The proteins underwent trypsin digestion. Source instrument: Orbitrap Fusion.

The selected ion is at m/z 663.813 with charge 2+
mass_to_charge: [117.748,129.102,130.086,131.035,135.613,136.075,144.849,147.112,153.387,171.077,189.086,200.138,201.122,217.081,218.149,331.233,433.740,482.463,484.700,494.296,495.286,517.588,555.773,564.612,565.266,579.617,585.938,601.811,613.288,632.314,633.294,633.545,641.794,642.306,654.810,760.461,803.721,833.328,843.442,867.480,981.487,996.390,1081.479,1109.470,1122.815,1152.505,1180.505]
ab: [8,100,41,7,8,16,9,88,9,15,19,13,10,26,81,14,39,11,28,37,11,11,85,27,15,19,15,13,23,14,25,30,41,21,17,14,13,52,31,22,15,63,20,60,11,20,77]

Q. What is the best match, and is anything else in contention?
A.
1) TDEDTRDYLAK (near certain, 99%)

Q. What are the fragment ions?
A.
129.102 y1-H2O+
130.086 y1-NH3+
136.075 imm Y
147.112 y1+
189.086 a2+
200.138 y2-H2O+
201.122 y2-NH3+
217.081 b2+
218.149 y2+
331.233 y3+
433.740 y7++
494.296 y4+
555.773 y9++
613.288 y10++
654.810 precursor-H2O++
833.328 b7+
981.487 y8+
996.390 b8+
1081.479 a9+
1109.470 b9+
1180.505 b10+

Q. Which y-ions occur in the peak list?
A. y1, y2, y3, y4, y7, y8, y9 and y10.

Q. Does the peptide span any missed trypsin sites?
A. Count: 1. Location: after R6.

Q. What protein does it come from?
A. Hydratase (WMQ36_20345, A0ABV1DDU5, Enterocloster hominis), residues 263 to 273.

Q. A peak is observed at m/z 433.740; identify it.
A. It is y7++ at m/z 433.740: the last 7 residues (TRDYLAK), charge 2+.